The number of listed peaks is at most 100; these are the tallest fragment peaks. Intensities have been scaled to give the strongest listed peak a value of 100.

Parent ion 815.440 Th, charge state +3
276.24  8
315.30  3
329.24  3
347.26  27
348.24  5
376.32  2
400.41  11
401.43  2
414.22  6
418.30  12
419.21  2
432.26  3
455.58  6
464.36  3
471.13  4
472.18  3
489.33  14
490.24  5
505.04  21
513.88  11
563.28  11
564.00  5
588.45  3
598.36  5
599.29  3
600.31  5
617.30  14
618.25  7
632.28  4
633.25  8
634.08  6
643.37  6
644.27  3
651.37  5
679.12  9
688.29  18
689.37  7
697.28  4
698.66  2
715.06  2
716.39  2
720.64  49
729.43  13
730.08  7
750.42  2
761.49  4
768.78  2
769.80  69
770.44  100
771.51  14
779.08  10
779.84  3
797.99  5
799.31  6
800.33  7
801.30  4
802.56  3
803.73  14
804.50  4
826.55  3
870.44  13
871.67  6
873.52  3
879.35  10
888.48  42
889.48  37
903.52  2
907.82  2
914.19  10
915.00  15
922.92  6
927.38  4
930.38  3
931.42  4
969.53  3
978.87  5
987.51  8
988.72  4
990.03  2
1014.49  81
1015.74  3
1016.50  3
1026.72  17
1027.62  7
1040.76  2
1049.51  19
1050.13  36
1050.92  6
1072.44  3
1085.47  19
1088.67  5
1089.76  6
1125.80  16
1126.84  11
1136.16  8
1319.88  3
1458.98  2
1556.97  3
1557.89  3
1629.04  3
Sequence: (+229.16)-GIPTVETVVC(+57.02)ATVAEAQAAATR, secure
Modified residues: a TMT 6/10/11-plex tag on the N-terminus and carbamidomethylation on C10 | Monoisotopic mass: 2443.2944 Da | Matched intensity: 54% | Bonds covered: 14 of 21 | Protein: Acetyl-CoA synthetase (PAPYR_6378, A0ABQ8UIG0) | Position in protein: 507-528 | Protein's organism: Paratrimastix pyriformis | Observed mass: 2443.298 Da | Cleavage: one end was not made by the enzyme
Peak annotations: 276.24: y2; 347.26: y3; 418.30: y4; 489.33: y5; 617.30: y6; 688.29: y7; 888.48: y9; 987.51: y10; 1088.67: y11; 1319.88: y13; 400.41: b2; 598.36: b4; 826.55: b6; 1026.72: b8; 513.88: b8++; 1125.80: b9; 679.12: b11++; 729.43: b12++; 1556.97: b13; 779.08: b13++; 879.35: b15++; 1014.49: b18++; 1049.51: b19++; 1085.47: b20++; 329.24: y3-H2O; 720.64: b12-H2O++; 769.80: b13-H2O++; 870.44: y9-H2O or b15-H2O++; 401.43: b2 iso1; 419.21: y4 iso1; 490.24: y5 iso1; 618.25: y6 iso1; 689.37: y7 iso1; 1027.62: b8 iso1; 1126.84: b9 iso1; 1557.89: b13 iso1

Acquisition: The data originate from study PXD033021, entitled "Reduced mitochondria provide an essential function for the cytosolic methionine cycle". The material is from Paratrimastix pyriformis. Sample details: material: cells; tmt channels: differential centrifugation subcellular fractions (LOPIT). Enzyme used for proteolysis: trypsin. Spectra were recorded on Orbitrap Fusion using CID fragmentation. Low-resolution MS/MS; allow 0.5 m/z on fragment masses.